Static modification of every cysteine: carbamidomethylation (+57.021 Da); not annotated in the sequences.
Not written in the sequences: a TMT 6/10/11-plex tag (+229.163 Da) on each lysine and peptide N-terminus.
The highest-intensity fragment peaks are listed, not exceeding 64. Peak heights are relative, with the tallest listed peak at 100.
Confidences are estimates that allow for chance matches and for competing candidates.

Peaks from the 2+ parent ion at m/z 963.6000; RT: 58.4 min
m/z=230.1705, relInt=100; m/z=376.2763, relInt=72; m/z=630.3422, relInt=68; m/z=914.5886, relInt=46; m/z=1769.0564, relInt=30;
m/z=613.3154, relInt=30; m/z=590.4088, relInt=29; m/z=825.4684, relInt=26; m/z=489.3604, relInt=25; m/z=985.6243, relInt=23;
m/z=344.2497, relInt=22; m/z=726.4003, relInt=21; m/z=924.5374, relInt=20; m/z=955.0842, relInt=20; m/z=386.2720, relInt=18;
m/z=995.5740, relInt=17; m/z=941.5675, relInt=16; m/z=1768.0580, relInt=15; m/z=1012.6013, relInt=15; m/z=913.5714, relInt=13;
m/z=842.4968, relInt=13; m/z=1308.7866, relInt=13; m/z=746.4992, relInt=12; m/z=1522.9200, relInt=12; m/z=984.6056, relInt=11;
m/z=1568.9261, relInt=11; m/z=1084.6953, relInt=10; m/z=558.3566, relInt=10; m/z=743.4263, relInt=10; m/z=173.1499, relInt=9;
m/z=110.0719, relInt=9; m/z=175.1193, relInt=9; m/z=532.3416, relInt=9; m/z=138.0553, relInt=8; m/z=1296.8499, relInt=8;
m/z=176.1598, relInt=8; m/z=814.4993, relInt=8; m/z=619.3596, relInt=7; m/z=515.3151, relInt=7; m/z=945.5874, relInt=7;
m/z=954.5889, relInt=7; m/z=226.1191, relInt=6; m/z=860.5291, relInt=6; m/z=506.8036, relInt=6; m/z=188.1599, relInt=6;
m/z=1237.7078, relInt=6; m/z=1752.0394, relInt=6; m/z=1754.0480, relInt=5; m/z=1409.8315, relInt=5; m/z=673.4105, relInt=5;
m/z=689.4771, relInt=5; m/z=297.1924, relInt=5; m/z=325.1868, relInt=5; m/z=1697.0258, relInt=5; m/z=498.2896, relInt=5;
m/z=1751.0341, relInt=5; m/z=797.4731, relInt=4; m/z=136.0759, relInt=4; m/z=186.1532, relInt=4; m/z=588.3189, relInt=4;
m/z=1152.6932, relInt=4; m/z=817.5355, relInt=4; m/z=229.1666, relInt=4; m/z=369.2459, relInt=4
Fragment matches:
ion	m/z
y1 +K	376.2763
y2 +L	489.3604
y3 +T	590.4088
y4 +V	689.4771
y5 +G	746.4992
y6 +A	817.5355
y7 +P	914.5886
y8 +A	985.6243
y9 +V	1084.6953
y11 +LV	1296.8499
b1 +R	386.2720
b2 +E	515.3151
b3 +D	630.3422
b4 +L	743.4263
b5 +V	842.4968
b6 +V	941.5675
b7 +A	1012.6013
b7++	506.8036
b10 +PAG	1237.7078
b10++	619.3596
y13-H2O	1522.9200
b2-NH3	498.2896
b3-NH3	613.3154
b4-NH3	726.4003
b5-NH3	825.4684
b6-NH3	924.5374
b7-NH3	995.5740
a5	814.4993
a6	913.5714
a7	984.6056
prec-H2O++	954.5889
prec-NH3++	955.0842
int PAG	226.1191
int PAGV	325.1868
whole tag	230.1705
Ranked matches: {"REDLVVAPAGVTLK": "99%"}
PTMs: only the fixed ones
Formula: C81[13C]8H154N20[15N]2O24
Precursor error: +7.2 ppm
Share of listed intensity explained: 75%
Backbone bonds with an ion: 13 of 13
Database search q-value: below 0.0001
Organism: Mus musculus
Neutral mass: 1925.185 Da
Order taken from the database: none

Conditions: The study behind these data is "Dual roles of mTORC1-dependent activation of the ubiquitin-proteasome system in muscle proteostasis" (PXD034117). The sample was prepared from Mus musculus. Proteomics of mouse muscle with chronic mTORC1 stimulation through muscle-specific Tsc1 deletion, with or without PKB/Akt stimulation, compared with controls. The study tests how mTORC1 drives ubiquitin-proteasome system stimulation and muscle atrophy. Sample details: material: skeletal muscle. The protease used was trypsin. The instrument in this experiment was Q Exactive HF.